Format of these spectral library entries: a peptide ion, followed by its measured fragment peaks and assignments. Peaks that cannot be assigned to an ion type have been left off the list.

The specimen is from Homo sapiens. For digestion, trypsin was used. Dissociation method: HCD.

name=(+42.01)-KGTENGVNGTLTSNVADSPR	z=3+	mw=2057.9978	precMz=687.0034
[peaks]
1415.674 <60> b14;
1113.545 <233> b11;
1095.535 <73> b11-18;
1059.541 <78> y10;
1000.461 <493> b10;
982.451 <396> b10-18;
946.460 <553> y9;
929.432 <136> y9-17;
845.412 <550> y8;
828.387 <95> y8-17;
758.380 <335> y7;
728.357 <62> b7;
644.337 <316> y6;
545.269 <1000> y5;
474.231 <316> y4;
359.204 <572> y3;
303.127 <49> TSN internal;
272.172 <108> y2;
255.146 <100> y2-17;
215.139 <84> TL internal;
202.083 <76> SN internal;
197.127 <55> TL-18 internal;
189.087 <65> TS internal;
187.145 <64> TL-28 internal;
175.119 <192> y1;
171.077 <96> TS-18 internal
Confidence: strong, 90%